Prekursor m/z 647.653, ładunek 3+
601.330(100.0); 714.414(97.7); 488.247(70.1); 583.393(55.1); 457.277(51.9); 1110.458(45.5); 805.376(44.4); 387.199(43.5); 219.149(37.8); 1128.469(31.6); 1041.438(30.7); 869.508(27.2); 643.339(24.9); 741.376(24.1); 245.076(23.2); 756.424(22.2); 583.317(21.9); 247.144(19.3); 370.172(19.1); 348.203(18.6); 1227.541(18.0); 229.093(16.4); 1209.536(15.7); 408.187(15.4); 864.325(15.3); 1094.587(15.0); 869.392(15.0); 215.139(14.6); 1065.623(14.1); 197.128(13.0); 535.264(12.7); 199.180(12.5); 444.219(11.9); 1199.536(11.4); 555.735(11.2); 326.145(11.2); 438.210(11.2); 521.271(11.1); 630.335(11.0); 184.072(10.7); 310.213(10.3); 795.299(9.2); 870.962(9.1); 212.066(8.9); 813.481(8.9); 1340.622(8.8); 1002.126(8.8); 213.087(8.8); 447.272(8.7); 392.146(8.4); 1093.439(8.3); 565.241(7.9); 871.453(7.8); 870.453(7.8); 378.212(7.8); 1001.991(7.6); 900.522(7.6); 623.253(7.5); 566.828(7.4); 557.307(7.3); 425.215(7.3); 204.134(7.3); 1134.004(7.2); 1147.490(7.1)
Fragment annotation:
y3 387.199
y4 488.247
y5 601.330
y6 714.414
y7 813.481
y8 900.522
b2 247.144
b8 869.392
b10 1041.438
b11 1128.469
b12 1227.541
b13 1340.622
y3-NH3 370.172
y5-H2O 583.317
b11-H2O 1110.458
b11-H2O++ 555.735
b12-H2O 1209.536
a2 219.149
a12 1199.536
internal-LT-H2O 197.128
internal-PD 213.087
internal-LT 215.139
Ranking:
1. FVAQHGNDGDSVLLTPDR: good
Mods: none
Explained intensity: 51%
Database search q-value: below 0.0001
Protein: Uncharacterized protein (CT1409, Q8KCK6)
Measured neutral mass: 1939.937 Da
Order not shown by the fragments: F1-V2, A3-D8, G9-D10, P16-R18
Probable co-eluting peptide: NNPVLIGEPGVGK (2+, m/z 647.36): y2 204.134, b2 229.093, b3 326.145, b4 425.215, y5 457.277, y7 643.339, y8 756.424, y9 869.508, y11 1065.623

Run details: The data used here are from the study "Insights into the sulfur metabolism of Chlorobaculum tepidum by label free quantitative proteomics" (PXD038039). Species sampled: Chlorobaculum tepidum TLS. Conditions of this sample: material: whole cell lysate; time: 20 hours post incubation. Proteolytic enzyme: trypsin. Ions fragmented via HCD.